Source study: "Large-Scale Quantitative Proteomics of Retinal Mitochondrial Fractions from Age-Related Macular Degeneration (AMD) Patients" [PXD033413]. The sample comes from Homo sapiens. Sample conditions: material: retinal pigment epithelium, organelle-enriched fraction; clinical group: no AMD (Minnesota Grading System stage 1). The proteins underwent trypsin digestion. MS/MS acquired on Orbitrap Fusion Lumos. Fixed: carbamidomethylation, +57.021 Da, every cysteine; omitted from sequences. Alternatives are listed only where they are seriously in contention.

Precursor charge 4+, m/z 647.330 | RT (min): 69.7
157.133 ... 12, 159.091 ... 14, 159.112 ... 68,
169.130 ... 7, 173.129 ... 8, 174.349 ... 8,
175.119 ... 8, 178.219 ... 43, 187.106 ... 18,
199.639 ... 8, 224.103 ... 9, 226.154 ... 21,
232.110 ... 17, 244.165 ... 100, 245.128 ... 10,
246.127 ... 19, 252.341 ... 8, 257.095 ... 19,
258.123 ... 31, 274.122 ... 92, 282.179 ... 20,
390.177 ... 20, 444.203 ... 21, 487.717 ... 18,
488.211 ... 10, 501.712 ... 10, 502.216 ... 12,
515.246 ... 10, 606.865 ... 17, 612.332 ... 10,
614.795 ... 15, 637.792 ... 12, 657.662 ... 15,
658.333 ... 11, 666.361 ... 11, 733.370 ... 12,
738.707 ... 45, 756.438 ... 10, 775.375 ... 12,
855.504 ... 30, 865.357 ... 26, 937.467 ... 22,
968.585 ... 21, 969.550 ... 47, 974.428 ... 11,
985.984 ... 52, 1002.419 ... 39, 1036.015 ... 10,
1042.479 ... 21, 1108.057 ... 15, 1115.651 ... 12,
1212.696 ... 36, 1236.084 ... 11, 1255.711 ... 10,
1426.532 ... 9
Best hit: LCVPGDQCHGLHPFIVQIRDPK (0.90)
PTMs: only the fixed ones; Intensity explained: 34%; Bonds covered: 8 of 21; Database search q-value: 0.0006; Order not fixed by the main ion series: L1-C2, P4-H12, Q17-D20, P21-K22
Ions assigned: 226.154 y2-H2O | 244.165 y2 | 246.127 a2 | 274.122 b2 | 606.865 y10^2 | 738.707 y19^3 | 756.438 y6 | 855.504 y7 | 968.585 y8 | 1115.651 y9 | 1212.696 y10